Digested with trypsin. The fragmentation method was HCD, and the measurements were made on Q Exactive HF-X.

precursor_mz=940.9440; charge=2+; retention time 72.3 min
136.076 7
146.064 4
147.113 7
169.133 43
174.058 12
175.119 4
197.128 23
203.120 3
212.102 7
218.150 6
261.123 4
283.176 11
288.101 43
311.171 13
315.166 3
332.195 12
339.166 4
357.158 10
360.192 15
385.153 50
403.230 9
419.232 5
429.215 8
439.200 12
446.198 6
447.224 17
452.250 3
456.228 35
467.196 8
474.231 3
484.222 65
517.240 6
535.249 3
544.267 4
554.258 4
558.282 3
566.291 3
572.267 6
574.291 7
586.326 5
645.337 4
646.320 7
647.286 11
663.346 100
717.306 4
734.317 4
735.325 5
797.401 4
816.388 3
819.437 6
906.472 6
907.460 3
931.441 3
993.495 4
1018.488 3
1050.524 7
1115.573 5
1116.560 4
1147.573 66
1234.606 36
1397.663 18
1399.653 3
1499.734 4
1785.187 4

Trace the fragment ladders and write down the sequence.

Precursor: m/z 940.9440; charge: 2+; neutral mass: 1879.873 Da.

y ions, from the C-terminus, starting at water plus a proton (19.018):
y1 147.113: +128.095 = K
y2 218.150: +71.037 = A
y3 332.195: +114.045 = N
y4 403.230: +71.035 = A
y5 566.291: +163.061 = Y
y6 663.346: +97.055 = P
y? 819.437: +156.091 = a gap that could be R, or G + V
y? 906.472: +87.035 = S
y? 993.495: +87.023 = S
y? 1050.524: +57.029 = G
y? 1147.573: +97.049 = P
y? 1234.606: +87.033 = S
y? 1397.663: +163.057 = Y
Step from the final y ion to the whole peptide (MH+): 483.22 = unidentified residues

b ladder, read from the N-terminal end, beginning with a proton (1.007):
b1 174.058: +173.051 = M with the terminal +42.01
b2 288.101: +114.043 = N
b3 385.153: +97.052 = P
b4 484.222: +99.069 = V
b5 647.286: +163.064 = Y
b6 734.317: +87.031 = S

Reading, N- to C-terminus: [Acetyl]-MNPVYSPGSS{156.091}PYANAK (unresolved stretches are given as masses).

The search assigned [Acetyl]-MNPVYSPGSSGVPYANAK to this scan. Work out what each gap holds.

156.091 = GV (calculated 156.090)
The whole peptide comes to 1879.877 Da, against 1879.873 measured.

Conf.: secure, 99%
Peak labels:
136.076  imm(Y)
146.064  a1
147.113  y1
169.133  int(PV-CO)
174.058  b1
197.128  int(PV)
212.102  int(NP)
218.150  y2
261.123  int(PY)
288.101  b2
311.171  int(NPV)
315.166  y3-NH3
332.195  y3
357.158  a3
360.192  int(PVY)
385.153  b3
403.230  y4
447.224  int(PVYS)
456.228  a4
467.196  b4-NH3
474.231  int(NPVY)
484.222  b4
517.240  int(PYANA)
566.291  y5
574.291  y12²⁺
646.320  y6-NH3
647.286  b5
663.346  y6
734.317  b6
797.401  y16²⁺
819.437  y8
906.472  y9
993.495  y10
1050.524  y11
1147.573  y12
1234.606  y13
1397.663  y14